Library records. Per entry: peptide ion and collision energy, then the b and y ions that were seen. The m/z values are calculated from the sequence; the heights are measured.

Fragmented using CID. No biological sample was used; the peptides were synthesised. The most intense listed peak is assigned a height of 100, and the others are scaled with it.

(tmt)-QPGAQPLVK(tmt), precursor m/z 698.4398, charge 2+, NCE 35
358.229 49 b1
376.276 21 y1
455.282 1 b2
475.344 9 y2
512.303 3 b3
519.829 18 y8^2+
583.340 11 b4
588.428 3 y3
685.481 48 y4
711.399 18 b5
808.451 1 b6
813.540 4 y5
884.577 4 y6
921.536 5 b7
941.598 3 y7
1020.604 11 b8
1038.651 100 y8

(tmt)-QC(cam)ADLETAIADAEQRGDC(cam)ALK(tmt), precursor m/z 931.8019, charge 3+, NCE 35
358.229 7 b1
376.276 15 y1
489.360 8 y2
518.259 7 b2
524.792 2 y7^2+
560.397 5 y3
588.821 19 y8^2+
589.297 21 b3
653.343 2 y9^2+
688.861 100 y10^2+
704.323 48 b4
720.428 47 y4
746.375 6 y11^2+
781.893 8 y12^2+
817.408 10 b5
835.455 3 y5
838.435 9 y13^2+
873.954 6 y14^2+
892.476 19 y6
924.478 3 y15^2+
946.450 13 b6
951.465 5 b15^2+
979.976 4 b16^2+
988.999 10 y16^2+
1037.489 60 b17^2+
1045.541 54 y17^2+
1047.498 9 b7
1048.577 4 y7
1103.055 10 y18^2+
1117.504 4 b18^2+
1118.535 15 b8
1138.573 9 y19^2+
1153.023 4 b19^2+
1176.636 2 y8
1209.565 20 b20^2+
1218.589 29 y20^2+
1231.619 10 b9
1302.656 8 b10
1376.715 5 y10
1417.683 30 b11
1488.720 2 b12
1491.742 2 y11
1562.779 3 y12
1617.763 5 b13
1675.864 1 y13
1746.901 1 y14

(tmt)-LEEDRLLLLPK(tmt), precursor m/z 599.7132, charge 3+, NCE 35
237.168 4 y2^2+
343.254 8 b1
376.276 16 y1
436.737 30 b5^2+
463.336 1 y6^2+
472.297 27 b2
473.328 100 y2
493.279 4 b6^2+
541.387 64 y7^2+
549.821 10 b7^2+
586.413 14 y3
601.339 2 b3
606.363 21 b8^2+
663.421 57 y9^2+
699.497 10 y4
711.432 3 b10^2+
716.366 36 b4
727.943 16 y10^2+
812.581 18 y5
925.665 11 y6
1081.766 8 y7
1098.636 2 b7
1211.720 3 b8
1324.804 7 b9
1325.835 4 y9

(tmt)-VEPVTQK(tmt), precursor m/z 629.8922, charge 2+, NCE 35
329.239 24 b1
376.276 19 y1
401.255 20 y5^2+
458.281 74 b2
504.334 9 y2
555.334 5 b3
605.382 19 y3
654.402 10 b4
704.450 3 y4
755.450 4 b5
801.503 100 y5
883.509 7 b6
930.546 32 y6

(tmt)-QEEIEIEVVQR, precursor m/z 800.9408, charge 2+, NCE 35
303.178 4 y2
358.229 36 b1
372.224 3 y6^2+
402.246 11 y3
436.745 1 y7^2+
487.271 42 b2
493.287 1 y8^2+
501.314 69 y4
557.809 2 y9^2+
616.314 66 b3
622.330 4 y10^2+
630.357 19 y5
729.398 50 b4
743.441 67 y6
858.441 100 b5
872.484 33 y7
971.525 46 b6
985.568 56 y8
1100.567 99 b7
1114.610 70 y9
1199.636 55 b8
1243.653 55 y10
1298.704 28 b9
1426.763 28 b10

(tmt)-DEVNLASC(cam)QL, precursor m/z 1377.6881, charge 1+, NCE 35
474.240 24 b2
573.308 24 b3
687.351 72 b4
800.435 83 b5
805.387 1 y7
871.472 100 b6
958.504 40 b7
1033.498 2 y9
1118.535 23 b8
1246.594 63 b9

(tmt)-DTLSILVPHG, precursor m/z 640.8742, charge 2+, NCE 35
213.098 4 y2
310.151 29 y3
345.197 1 b1
409.219 2 y4
522.303 2 y5
559.329 1 b3
603.358 9 b9^2+
646.361 2 b4
759.445 7 b5
872.529 24 b6
971.597 100 b7

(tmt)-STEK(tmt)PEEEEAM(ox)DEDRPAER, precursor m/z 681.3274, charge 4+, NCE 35
314.680 100 y5^2+
372.193 40 y6^2+
436.715 60 y7^2+
452.779 40 b4^2+
472.251 40 y4
565.827 20 b6^2+
603.264 20 y10^2+
630.348 20 b7^2+
694.869 20 b8^2+
726.006 20 y16^3+
751.019 20 b15^3+
759.390 60 b9^2+
794.909 20 b10^2+
850.064 100 b18^3+
925.940 40 b12^2+
1047.975 40 b14^2+

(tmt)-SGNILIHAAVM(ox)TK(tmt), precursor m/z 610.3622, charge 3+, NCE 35
376.276 18 y1
433.254 5 y6^2+
477.323 18 y2
482.793 66 b7^2+
488.267 2 b3
501.784 17 y7^2+
518.311 82 b8^2+
553.830 100 b9^2+
558.326 5 y8^2+
603.364 18 b10^2+
624.359 25 y3
676.882 24 b11^2+
714.435 19 b5
723.427 25 y4
727.405 8 b12^2+
728.431 2 y11^2+
756.942 2 y12^2+
794.464 28 y5
827.519 52 b6
865.501 20 y6
964.578 5 b7
1002.560 4 y7

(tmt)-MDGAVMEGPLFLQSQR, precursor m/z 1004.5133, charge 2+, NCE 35
361.211 11 b1
476.238 64 b2
494.782 2 y8^2+
518.268 2 y4
533.259 9 b3
604.296 40 b4
631.352 17 y5
702.869 4 y12^2+
703.365 42 b5
778.421 19 y6
834.405 21 b6
891.505 17 y7
963.448 100 b7
988.557 17 y8
1020.469 23 b8
1045.579 91 y9
1117.522 2 b9
1174.621 23 y10
1230.606 15 b10
1305.662 40 y11
1377.674 15 b11
1404.730 26 y12
1475.767 11 y13
1490.758 8 b12
1532.789 60 y14
1618.817 4 b13
1647.816 17 y15
1705.849 6 b14
1833.908 15 b15

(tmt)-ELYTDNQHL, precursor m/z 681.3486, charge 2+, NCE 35
269.161 15 y2
359.213 5 b1
397.219 2 y3
472.297 7 b2
511.262 15 y4
615.801 100 b8^2+
626.289 4 y5
635.360 17 b3
727.337 5 y6
736.408 7 b4
851.435 40 b5
890.400 3 y7
965.478 13 b6
1003.484 4 y8
1093.536 67 b7

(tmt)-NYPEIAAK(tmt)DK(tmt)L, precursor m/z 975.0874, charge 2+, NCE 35
344.213 26 b1
489.360 75 y2
507.276 44 b2
516.845 2 y5^2+
552.363 3 y6^2+
604.329 10 b3
608.905 10 y7^2+
673.398 7 b8^2+
721.953 25 y9^2+
730.911 57 b9^2+
733.372 33 b4
803.484 31 y10^2+
846.456 23 b5
909.540 47 b10^2+
917.493 30 b6
961.645 13 y4
988.530 7 b7
1032.682 29 y5
1103.719 39 y6
1216.803 24 y7
1345.846 15 y8
1442.898 100 y9
1460.815 78 b9
1605.962 17 y10

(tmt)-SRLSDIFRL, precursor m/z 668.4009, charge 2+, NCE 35
288.203 1 y2
317.202 1 b1
394.727 7 b5^2+
435.271 16 y3
451.269 1 b6^2+
473.303 4 b2
510.303 3 y8^2+
524.803 5 b7^2+
548.355 96 y4
586.387 2 b3
602.854 79 b8^2+
750.414 2 y6
788.446 100 b5
863.499 6 y7
901.530 2 b6
1048.599 4 b7